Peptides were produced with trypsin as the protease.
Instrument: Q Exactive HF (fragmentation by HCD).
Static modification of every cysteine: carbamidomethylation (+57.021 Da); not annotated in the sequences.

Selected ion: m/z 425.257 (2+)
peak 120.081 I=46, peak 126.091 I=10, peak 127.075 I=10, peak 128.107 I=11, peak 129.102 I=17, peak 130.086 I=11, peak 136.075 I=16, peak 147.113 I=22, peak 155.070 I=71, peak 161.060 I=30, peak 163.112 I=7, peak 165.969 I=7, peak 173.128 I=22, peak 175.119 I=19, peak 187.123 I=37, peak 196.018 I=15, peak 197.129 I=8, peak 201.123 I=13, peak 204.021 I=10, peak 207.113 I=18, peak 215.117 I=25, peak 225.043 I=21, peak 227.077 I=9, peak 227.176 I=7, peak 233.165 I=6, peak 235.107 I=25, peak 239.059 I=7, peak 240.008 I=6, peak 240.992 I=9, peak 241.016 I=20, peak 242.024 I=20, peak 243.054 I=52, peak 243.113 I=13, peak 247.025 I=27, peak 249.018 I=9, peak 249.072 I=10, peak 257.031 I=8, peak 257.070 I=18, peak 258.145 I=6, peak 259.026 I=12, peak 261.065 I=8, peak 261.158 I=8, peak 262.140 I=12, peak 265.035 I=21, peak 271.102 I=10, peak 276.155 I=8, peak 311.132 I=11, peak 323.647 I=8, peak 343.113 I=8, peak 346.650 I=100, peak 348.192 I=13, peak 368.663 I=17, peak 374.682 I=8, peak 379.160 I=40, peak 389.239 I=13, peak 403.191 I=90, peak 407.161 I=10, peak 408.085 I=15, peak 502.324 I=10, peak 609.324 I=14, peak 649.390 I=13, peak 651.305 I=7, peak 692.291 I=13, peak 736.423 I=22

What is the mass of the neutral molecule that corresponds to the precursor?
848.499 Da, the result of (m/z minus 1.00728) times 2.

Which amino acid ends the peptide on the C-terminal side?
K, lysine.

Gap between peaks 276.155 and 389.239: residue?
The residue mass of leucine or isoleucine (L/I) is 113.084, which matches the gap of 113.084.

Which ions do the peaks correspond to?
immonium F: 120.081
y1-18: 129.102
y1-17: 130.086
y1: 147.113
a2: 173.128
b2: 201.123
y2-18: 258.145
y2: 276.155
b3: 348.192
y3: 389.239
y4: 502.324
y5: 649.390
y6: 736.423

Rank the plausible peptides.
LSFLLEK
Probability correct: 0.99

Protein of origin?
Cyclin-I (CCNI, Q14094), residues 12 to 18.